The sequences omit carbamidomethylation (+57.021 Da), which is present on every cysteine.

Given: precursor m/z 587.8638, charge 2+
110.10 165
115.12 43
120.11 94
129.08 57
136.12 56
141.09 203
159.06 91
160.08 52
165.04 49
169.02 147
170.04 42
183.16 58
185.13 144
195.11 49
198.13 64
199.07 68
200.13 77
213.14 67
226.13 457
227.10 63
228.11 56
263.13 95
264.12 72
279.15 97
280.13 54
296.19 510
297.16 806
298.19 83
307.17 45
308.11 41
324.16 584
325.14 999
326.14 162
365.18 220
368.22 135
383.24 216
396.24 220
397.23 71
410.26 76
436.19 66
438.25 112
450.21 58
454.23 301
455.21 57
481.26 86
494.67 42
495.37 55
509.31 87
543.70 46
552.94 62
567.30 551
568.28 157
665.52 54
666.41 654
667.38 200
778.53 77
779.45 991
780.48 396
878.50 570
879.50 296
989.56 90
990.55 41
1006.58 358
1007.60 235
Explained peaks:
mz,ion
185.13,y1 +R(+10.01)
383.24,y3 +PT
454.23,y4 +A
567.30,y5 +L
666.41,y6 +V
779.45,y7 +L
878.50,y8 +V
1006.58,y9 +Q
169.02,b2 +AP
297.16,b3 +Q
396.24,b4 +V
509.31,b5 +L
990.55,b10
365.18,y3-H2O
436.19,y4-H2O
989.56,y9-NH3
279.15,b3-H2O
141.09,a2
368.22,a4
481.26,a5
397.23,b4+i
455.21,y4+i
568.28,y5+i
667.38,y6+i
780.48,y7+i
879.50,y8+i
1007.60,y9+i
Proposed peptide: APQVLVLAPTR(+10.01) (prob. 0.99)
PTMs: a heavy SILAC label on R11
Elemental formula: C47[13C]6H93N11[15N]4O14
Matched intensity: 60%
Cleavages seen: 8 of 10
Protein match: Nucleolar RNA helicase 2 (DDX21, Q9NR30)
Protein positions: 260-270
Organism: Homo sapiens
Observed mass: 1173.713 Da
Order not fixed by the main ion series: A1-P2, P9-T10

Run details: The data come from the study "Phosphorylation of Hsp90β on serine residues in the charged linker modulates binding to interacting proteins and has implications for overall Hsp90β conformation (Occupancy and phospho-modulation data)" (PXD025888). Species: Homo sapiens. For these measurements the instrument was Orbitrap Fusion. Fragment masses are of low resolution, good to about 0.5 m/z.